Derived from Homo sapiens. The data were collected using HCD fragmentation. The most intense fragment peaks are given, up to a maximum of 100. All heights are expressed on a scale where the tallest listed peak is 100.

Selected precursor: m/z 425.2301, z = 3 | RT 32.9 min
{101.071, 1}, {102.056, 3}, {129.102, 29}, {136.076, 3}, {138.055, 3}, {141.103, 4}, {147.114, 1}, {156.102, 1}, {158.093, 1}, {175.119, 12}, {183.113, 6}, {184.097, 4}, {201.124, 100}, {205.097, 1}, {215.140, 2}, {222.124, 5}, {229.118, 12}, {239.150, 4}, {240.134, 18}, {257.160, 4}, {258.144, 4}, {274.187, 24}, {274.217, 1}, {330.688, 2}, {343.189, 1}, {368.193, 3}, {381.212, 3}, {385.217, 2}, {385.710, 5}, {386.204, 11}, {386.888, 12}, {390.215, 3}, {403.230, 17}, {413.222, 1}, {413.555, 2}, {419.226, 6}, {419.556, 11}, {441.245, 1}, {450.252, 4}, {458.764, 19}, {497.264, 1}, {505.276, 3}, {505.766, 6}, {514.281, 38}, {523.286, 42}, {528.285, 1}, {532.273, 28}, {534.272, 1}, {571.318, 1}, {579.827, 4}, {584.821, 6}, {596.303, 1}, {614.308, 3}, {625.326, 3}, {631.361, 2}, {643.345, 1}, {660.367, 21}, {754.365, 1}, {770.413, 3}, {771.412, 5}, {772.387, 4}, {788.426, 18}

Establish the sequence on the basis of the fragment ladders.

The precursor has m/z 425.2301 and charge 3+, which gives a neutral mass of 1272.668 Da.

For the y series, read from the C-terminus and start from water plus a proton (19.018):
y1 175.119: +156.101 = R
y2 274.187: +99.068 = V
y3 403.230: +129.043 = E
y4 532.273: +129.043 = E
y5 660.367: +128.094 = K
y6 788.426: +128.059 = Q
Intact peptide (MH+) less the final y ion: 485.25 = a gap, not read here

The steps fix [485.25]QKEEVR, where a mass stands for residues that they leave open.

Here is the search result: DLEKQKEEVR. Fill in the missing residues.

- DLEK: calculated 485.249, observed 485.25
Whole peptide: calculated 1272.667 Da, measured 1272.668.

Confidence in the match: 99%
Peak annotations: y1 at 175.119, y2 at 274.187, y3 at 403.230, y4 at 532.273, y5 at 660.367, y5²⁺ at 330.688, y6 at 788.426, y7²⁺ at 458.764, y8²⁺ at 523.286, y9²⁺ at 579.827, y9³⁺ at 386.888, b2 at 229.118, y1-NH3 at 158.093, y2-NH3 at 257.160, y3-H2O at 385.217, y3-NH3 at 386.204, y5-NH3 at 643.345, y6-H2O at 770.413, y6-H2O²⁺ at 385.710, y7-NH3²⁺ at 450.252, y8-H2O²⁺ at 514.281, y9-NH3²⁺ at 571.318, b5-H2O at 596.303, a2 at 201.124, precursor-H2O³⁺ at 419.226, precursor-NH3³⁺ at 419.556, int. EK-H2O at 240.134, int. EK at 258.144, imm Q at 101.071, imm E at 102.056